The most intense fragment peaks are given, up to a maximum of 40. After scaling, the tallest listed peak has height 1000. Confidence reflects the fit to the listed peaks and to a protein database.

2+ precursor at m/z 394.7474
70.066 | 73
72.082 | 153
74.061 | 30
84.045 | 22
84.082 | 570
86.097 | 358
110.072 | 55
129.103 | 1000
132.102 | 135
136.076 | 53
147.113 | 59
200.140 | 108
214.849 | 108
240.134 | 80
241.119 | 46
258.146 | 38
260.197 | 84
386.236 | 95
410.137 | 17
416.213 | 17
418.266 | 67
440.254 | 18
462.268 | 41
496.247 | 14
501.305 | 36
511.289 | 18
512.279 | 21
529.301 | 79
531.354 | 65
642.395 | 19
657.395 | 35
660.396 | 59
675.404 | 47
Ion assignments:
84.045  imm E-H2O
84.082  imm K-NH3
86.097  imm L/I
132.102  y1
240.134  b2-H2O
241.119  b2-NH3
258.146  b2
260.197  y2
386.236  p-NH3^2+
418.266  y4
440.254  b4-H2O
501.305  a5
511.289  b5-H2O
512.279  b5-NH3
529.301  b5
531.354  y5
642.395  y6-H2O
657.395  b6
660.396  y6
Best candidate: KEISAKL - almost certain
Calculated mass: 787.4804 Da | Precursor error: -0.1 ppm | Bonds covered: 5 of 6 | Protein match: 60S ribosomal protein L7a (PF3D7_1424400, Q8ILL2) | Location: 277-283 | Precursor neutral mass: 787.480 Da | Residues the ladder does not order: S4-A5

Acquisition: The sample under study is from Plasmodium falciparum 3D7. The study identifies proteins associated with var virulence gene regulatory elements in Plasmodium falciparum by targeting a tagged, catalytically inactive Cas9 to var promoters or introns, cross-linking, and immunoprecipitating chromatin for label-free proteomics. A non-targeted dCas9 strain served as background control, with replicate immunoprecipitations per strain. Formaldehyde cross-linked ring-stage parasites, nuclear chromatin sonicated, anti-HA immunoprecipitation of dCas9-3HA, on-bead trypsin/LysC digestion, C18 StageTip desalting; nanoLC-MS/MS data-dependent label-free on Q Exactive HF-X. Conditions of this sample: strain: 3D7. Peptides were generated by digestion with trypsin. The instrument was Q Exactive HF-X, and the fragmentation method was HCD.